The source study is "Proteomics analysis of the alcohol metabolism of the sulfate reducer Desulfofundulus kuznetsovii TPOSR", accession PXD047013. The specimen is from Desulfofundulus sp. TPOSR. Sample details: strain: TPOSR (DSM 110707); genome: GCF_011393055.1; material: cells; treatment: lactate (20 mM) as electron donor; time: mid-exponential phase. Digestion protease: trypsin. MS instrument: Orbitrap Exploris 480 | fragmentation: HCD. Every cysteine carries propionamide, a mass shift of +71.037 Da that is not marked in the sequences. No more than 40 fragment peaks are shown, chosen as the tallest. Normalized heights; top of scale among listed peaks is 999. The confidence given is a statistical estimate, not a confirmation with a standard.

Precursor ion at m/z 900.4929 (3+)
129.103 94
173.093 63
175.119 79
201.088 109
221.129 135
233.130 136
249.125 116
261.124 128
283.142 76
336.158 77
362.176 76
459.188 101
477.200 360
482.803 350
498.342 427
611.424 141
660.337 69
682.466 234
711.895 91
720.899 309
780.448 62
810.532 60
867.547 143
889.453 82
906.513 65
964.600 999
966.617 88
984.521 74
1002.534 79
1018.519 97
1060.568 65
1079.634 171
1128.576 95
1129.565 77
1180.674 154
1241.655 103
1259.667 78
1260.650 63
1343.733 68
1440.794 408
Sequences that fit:
1) TFSPGGLATGIGSLPYTDPGQALPLIR	99%
Modified residues: none
Chemical formula: C123H195N31O37
Intensity explained: 87%
Bond coverage: 16 of 26
Protein match: Methionine synthase II (Cobalamin-independent) (SAMN02745219_00626, A0A1M6CC59)
Matched peaks:
internal AT	173.093
y1	175.119
a2	221.129
internal PY-CO	233.130
b2	249.125
internal PY	261.124
internal PGQ	283.142
b3	336.158
internal PYT	362.176
internal PYTD	477.200
y9^2	482.803
y4	498.342
y5	611.424
b7	660.337
y6	682.466
y13-H2O^2	711.895
y13^2	720.899
y7	810.532
y8	867.547
b10	889.453
y9	964.600
b11-H2O	984.521
b11	1002.534
y10	1079.634
b13-H2O	1128.576
y11	1180.674
b14-H2O	1241.655
b14	1259.667
y12	1343.733
y13	1440.794